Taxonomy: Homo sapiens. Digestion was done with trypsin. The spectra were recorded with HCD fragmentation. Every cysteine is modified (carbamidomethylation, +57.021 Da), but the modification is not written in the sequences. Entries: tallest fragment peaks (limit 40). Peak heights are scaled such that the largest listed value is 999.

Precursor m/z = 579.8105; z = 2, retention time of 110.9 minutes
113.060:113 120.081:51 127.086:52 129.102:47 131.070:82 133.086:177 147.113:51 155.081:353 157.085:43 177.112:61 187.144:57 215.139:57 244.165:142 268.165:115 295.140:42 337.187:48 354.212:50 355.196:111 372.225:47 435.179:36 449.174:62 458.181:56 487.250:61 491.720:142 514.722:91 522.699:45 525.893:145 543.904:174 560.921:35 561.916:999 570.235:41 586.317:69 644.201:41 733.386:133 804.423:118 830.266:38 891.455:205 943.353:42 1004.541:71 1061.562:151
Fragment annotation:
F immonium: 120.081
a2: 127.086
y1-18: 129.102
y1: 147.113
b2: 155.081
y2: 244.165
b3: 268.165
b4-18: 337.187
y3-18: 354.212
b4: 355.196
y3: 372.225
y4: 487.250
y5: 586.317
y6: 733.386
y7: 804.423
y8: 891.455
y9: 1004.541
y10: 1061.562
Plausible peptides:
1. PGLSAFVDQPK, probability 99%
Modifications: none | Chemical formula: C53H83N13O16 | Error: -1.4 ppm | Explained intensity: 42% | Backbone bonds with an ion: 10 of 10 | Organism: Homo sapiens | Order not shown by the fragments: none